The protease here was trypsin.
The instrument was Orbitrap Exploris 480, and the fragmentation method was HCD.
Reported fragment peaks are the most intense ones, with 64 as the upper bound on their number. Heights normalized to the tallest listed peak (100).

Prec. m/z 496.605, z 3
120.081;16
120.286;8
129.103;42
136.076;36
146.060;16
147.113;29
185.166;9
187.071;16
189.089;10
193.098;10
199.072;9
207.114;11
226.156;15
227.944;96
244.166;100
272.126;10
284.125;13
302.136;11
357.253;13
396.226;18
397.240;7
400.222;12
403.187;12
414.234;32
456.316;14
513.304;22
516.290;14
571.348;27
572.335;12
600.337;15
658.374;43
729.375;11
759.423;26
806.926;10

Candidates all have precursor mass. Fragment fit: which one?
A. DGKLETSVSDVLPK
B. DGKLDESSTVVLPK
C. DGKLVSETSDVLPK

Candidate C. Count of matched b and y ions: 7 for A, 6 for B and 11 for C.

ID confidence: very high
Peak annotations:
- 244.166: y2
- 658.374: y6
- 129.103: y1-18
- 414.234: b4
- 147.113: y1
- 571.348: y5
- 759.423: y7
- 513.304: b5
- 396.226: b4-18
- 226.156: y2-18
- 600.337: b6
- 456.316: y4
- 284.125: b3-17
- 357.253: y3
- 729.375: b7
- 302.136: int. SDV
- 189.089: int. TS